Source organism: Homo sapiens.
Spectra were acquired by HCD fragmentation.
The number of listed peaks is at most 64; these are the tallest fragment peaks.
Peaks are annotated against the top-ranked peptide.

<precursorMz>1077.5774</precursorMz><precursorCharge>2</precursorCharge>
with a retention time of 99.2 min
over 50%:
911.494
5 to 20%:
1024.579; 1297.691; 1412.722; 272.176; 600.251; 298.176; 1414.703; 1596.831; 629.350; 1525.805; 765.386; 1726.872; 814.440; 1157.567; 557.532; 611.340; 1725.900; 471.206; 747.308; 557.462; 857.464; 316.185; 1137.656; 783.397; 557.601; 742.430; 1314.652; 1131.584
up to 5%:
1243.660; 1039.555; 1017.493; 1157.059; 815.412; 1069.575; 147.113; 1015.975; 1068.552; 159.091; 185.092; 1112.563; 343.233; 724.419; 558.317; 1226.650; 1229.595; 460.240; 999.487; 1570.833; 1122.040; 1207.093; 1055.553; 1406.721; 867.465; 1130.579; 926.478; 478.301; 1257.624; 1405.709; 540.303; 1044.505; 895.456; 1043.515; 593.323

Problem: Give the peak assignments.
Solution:
| m/z | ion |
|---|---|
| 147.113 | y1 |
| 185.092 | b2-H2O |
| 298.176 | b3-H2O |
| 316.185 | b3 |
| 460.240 | y4 |
| 540.303 | b5-H2O |
| 558.317 | b5 |
| 611.340 | b6-H2O |
| 629.350 | b6 |
| 724.419 | b7-H2O |
| 742.430 | b7 |
| 814.440 | y7 |
| 857.464 | b8 |
| 911.494 | y8 |
| 999.487 | b9-H2O |
| 1017.493 | b9 |
| 1024.579 | y9 |
| 1112.563 | b10-H2O |
| 1130.579 | b10 |
| 1137.656 | y10 |
| 1243.660 | b11 |
| 1297.691 | y11 |
| 1412.722 | y12 |
| 1525.805 | y13 |
| 1596.831 | y14 |
| 1725.900 | y15 |

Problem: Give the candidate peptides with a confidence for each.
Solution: TTLLEALDC(cam)ILPPTRPTDK - firm

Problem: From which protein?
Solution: Elongation factor 1-alpha 1 (EEF1A1, P68104), residues 226 to 244 (not unique: other genes encoding it, 1).

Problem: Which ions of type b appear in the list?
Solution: b3, b5, b6, b7, b8, b9, b10 and b11.

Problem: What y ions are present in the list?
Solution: y1, y4, y7, y8, y9, y10, y11, y12, y13, y14 and y15.

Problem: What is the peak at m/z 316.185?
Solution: The ion observed at m/z 316.185 is b3. It represents the first 3 residues (TTL), charge 1+.